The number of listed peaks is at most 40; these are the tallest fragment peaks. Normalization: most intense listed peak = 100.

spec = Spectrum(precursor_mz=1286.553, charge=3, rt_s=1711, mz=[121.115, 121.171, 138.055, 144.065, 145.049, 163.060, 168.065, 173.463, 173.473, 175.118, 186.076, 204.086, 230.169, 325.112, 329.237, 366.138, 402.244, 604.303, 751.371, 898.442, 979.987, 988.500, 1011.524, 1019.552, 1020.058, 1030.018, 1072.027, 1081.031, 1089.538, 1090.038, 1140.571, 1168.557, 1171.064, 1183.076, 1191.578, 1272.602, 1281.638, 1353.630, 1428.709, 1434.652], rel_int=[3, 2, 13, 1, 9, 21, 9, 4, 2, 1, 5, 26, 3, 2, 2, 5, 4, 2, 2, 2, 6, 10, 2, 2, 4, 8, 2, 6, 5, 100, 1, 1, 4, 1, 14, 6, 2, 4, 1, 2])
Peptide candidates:
#1 (tmt)-VYNETELFFSDNLR, glycosylated (about 1882 Da of glycan, composition uncertain) [high, 90%]
Neutral mass: 3856.637 Da
Peak assignments: 138.06: HexNAc fragment | 144.07: HexNAc fragment | 168.07: HexNAc-2H2O | 175.12: y1 | 186.08: HexNAc-H2O | 204.09: HexNAc | 230.17: tag ion | 329.24: b1 | 366.14: HexHexNAc | 402.24: y3 | 604.30: y5 | 751.37: y6 | 898.44: y7 | 988.50: Y0(2+) | 1011.52: y8 | 1090.04: Y1(2+) | 1140.57: y9 | 1191.58: Y2(2+) | 1272.60: Y3(2+) | 1353.63: y11-NH3 | 1434.65: Y5(2+)

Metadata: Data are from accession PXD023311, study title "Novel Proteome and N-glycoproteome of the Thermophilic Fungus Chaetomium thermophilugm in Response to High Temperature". Sample origin: Thermochaetoides thermophila. Sample details: strain: CGMCC 3.17990; material: mycelium; medium: CCM medium; time: 3 days growth; temperature: 30, 50 and 55 °C mixed in one TMT set; fraction: 13. Digestion of the proteins employed trypsin. Acquired on Q Exactive Plus with HCD.